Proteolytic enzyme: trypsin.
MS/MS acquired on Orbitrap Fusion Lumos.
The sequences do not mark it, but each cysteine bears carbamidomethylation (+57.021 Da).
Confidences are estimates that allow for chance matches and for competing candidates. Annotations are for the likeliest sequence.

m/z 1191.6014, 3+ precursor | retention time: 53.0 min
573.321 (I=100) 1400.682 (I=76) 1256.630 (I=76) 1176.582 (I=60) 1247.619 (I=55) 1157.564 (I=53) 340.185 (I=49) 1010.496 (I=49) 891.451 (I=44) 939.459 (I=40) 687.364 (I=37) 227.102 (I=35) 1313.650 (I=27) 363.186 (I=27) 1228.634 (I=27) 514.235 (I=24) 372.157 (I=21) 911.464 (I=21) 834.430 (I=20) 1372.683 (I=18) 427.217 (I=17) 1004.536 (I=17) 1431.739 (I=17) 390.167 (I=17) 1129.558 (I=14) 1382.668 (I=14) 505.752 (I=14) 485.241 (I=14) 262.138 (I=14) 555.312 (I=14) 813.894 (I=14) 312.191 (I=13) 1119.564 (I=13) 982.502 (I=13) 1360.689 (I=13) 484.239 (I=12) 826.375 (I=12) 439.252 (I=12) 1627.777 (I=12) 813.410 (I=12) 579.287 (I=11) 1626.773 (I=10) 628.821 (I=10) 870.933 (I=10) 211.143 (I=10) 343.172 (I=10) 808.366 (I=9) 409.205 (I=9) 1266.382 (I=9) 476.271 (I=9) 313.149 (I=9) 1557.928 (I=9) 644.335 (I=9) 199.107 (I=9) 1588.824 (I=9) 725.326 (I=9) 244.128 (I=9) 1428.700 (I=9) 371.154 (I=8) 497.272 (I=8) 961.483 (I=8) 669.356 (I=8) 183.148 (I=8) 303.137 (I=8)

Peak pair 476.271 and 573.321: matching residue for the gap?
The spacing of 97.050 matches proline (P), whose residue mass is 97.053.

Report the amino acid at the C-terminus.
The residue is lysine (K).

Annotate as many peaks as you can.
y2 +DK (262.138), y3 +T (363.186), y4 +L (476.271), y5 +P (573.321), y6 +N (687.364), y7 +F (834.430), y8 +G (891.451), y9 +L (1004.536), y10 +D (1119.564), y11 +G (1176.582), y12 +A (1247.619), y14 +AI (1431.739), b3 +RAD (343.172), b5 +GN (514.235), b7 +PN (725.326), b8 +T (826.375), b9 +L (939.459), b10 +A (1010.496), b10++ (505.752), b11 +F (1157.564), b11++ (579.287), b12 +V (1256.630), b12++ (628.821), b13 +G (1313.650), b14 +S (1400.682), b16 +PE (1626.773), b16++ (813.894), y2-H2O (244.128), y5-H2O (555.312), y6-H2O (669.356), y7-NH3++ (409.205), b8-H2O (808.366), b14-H2O (1382.668), b18-NH3++ (911.464), b19-H2O++ (961.483), a10 (982.502), a12 (1228.634), a14 (1372.683), internal PL-CO (183.148), internal PE-CO (199.107), internal PL (211.143), internal PE (227.102), internal PLT (312.191), internal PNT (313.149), internal PEL (340.185), internal GSPE (371.154), internal SPEL (427.217), internal PELV (439.252), internal PNTLA (497.272), internal PNTLAF (644.335), b16 iso1 (1627.777)

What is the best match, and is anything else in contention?
RADGNPNTLAFVGSPELVTAMAIAGDLGFNPLTDK
Confidence in the match: 99%

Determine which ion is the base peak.
The ion at m/z 573.321 is y5, corresponding to the last 5 residues (PLTDK), charge 1+.